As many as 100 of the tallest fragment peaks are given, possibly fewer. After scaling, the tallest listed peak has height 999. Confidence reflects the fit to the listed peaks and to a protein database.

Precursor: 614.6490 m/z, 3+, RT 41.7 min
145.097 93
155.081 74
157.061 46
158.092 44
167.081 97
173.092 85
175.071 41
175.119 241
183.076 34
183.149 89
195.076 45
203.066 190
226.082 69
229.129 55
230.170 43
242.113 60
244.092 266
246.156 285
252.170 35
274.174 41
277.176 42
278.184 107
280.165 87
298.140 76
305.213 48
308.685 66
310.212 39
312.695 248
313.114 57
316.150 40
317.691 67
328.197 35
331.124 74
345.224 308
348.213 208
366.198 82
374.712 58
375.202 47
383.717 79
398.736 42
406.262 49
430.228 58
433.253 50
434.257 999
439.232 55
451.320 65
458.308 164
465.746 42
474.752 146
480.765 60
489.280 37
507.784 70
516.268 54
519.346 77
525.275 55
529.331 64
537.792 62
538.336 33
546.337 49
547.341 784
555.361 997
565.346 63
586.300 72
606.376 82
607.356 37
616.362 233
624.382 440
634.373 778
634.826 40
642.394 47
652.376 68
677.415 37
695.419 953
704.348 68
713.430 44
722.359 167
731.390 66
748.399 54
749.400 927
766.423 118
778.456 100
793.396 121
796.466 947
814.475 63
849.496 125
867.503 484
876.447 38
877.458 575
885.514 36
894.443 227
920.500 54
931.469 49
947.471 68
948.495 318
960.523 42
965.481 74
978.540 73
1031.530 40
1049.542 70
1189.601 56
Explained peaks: 175.119 -> y1; 246.156 -> y2; 345.224 -> y3; 458.308 -> y4; 555.361 -> y5; 278.184 -> y5++; 722.359 -> y6; 793.396 -> y7; 894.443 -> y8; 965.481 -> y9; 434.257 -> b1; 547.341 -> b2; 634.373 -> b3; 749.400 -> b4; 877.458 -> b5; 948.495 -> b6; 1049.542 -> b7; 158.092 -> y1-NH3; 229.129 -> y2-NH3; 328.197 -> y3-NH3; 538.336 -> y5-NH3; 624.382 -> y6-H3PO4; 704.348 -> y6-H2O; 312.695 -> y6-H3PO4++; 695.419 -> y7-H3PO4; 348.213 -> y7-H3PO4++; 796.466 -> y8-H3PO4; 398.736 -> y8-H3PO4++; 867.503 -> y9-H3PO4; 947.471 -> y9-H2O; 529.331 -> b2-H2O; 616.362 -> b3-H2O; 731.390 -> b4-H2O; 931.469 -> b6-NH3; 1031.530 -> b7-H2O; 1189.601 -> b9-H3PO4; 406.262 -> a1; 519.346 -> a2; 606.376 -> a3; 920.500 -> a6; 145.097 -> AT-CO internal; 155.081 -> AT-H2O internal; 173.092 -> AT internal; 175.071 -> SD-CO internal; 203.066 -> SD internal; 244.092 -> DQ internal; 298.140 -> LSD-H2O internal; 310.212 -> PIV internal; 313.114 -> SDQ-H2O internal; 316.150 -> LSD internal; 331.124 -> SDQ internal; 305.213 -> intact tag
First choice: (+304.21)-ELSDQATAS(+79.97)PIVAR
Probability correct: 0.99
Formula: C69[13C]7H130N19[15N]2O29P
Monoisotopic mass: 1840.9256 Da
Mass error: -0.3 ppm
Intensity explained: 81%
Bond coverage: 13 of 13
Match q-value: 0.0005
Protein match: WD repeat-containing protein 44 (WDR44, Q5JSH3)
Location: 88-101
Organism: Homo sapiens

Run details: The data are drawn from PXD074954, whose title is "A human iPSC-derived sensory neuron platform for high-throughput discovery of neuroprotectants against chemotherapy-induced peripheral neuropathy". The sample under study is from Homo sapiens. Sample conditions: run type: fraction series; extract: Fe-NTA phosphopeptide enrichment; fraction: 19. Proteolysis: trypsin. Peptides were fragmented with HCD and the spectra were recorded on Orbitrap Ascend.